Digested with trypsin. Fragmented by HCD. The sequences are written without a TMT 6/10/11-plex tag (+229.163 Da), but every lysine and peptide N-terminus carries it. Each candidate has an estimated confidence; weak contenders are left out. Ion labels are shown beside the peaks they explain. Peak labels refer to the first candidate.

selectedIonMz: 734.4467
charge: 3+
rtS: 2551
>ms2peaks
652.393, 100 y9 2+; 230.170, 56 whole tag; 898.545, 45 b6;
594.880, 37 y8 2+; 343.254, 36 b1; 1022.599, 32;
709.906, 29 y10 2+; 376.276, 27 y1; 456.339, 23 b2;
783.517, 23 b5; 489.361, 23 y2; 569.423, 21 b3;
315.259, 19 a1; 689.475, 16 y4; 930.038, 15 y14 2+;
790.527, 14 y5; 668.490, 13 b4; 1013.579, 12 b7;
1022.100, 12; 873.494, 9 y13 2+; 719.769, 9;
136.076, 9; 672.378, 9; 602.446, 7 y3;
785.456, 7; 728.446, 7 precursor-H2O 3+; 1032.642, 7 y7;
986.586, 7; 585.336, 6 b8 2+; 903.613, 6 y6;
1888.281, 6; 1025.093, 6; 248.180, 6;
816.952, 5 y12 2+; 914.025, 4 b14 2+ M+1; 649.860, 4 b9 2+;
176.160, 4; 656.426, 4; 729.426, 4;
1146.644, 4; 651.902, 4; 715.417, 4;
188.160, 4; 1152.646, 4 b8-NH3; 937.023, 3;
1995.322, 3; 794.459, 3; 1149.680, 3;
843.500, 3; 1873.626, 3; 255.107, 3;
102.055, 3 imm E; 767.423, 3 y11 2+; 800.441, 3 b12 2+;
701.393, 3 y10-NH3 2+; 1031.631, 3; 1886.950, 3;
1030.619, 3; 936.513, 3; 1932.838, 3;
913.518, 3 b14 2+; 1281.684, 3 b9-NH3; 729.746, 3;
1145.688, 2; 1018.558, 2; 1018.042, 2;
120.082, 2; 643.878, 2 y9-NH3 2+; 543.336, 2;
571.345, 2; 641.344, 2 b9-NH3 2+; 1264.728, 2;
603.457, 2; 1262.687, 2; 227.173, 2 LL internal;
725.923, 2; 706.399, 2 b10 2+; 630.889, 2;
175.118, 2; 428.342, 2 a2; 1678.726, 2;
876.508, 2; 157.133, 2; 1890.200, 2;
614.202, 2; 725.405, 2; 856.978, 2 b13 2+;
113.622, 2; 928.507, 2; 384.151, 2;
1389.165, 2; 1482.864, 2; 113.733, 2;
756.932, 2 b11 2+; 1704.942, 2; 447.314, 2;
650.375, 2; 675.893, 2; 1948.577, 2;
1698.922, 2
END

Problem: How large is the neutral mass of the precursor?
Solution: By the relation M = (m/z − 1.00728) × 3, M is 2200.318 Da.

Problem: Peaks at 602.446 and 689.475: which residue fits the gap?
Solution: The two peaks differ by 87.029; this matches serine (S), residue mass 87.032.

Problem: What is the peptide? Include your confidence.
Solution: ILLVDDDRELTSLLK
Probability correct: 99%

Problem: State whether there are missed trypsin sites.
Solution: No cut occurred after R8, so the count is 1.

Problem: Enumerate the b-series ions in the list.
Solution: b1, b2, b3, b4, b5, b6, b7, b8, b9, b10, b11, b12, b13 and b14.

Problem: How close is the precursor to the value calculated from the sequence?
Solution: Compared with the calculated m/z (734.4434), the error amounts to +4.5 ppm.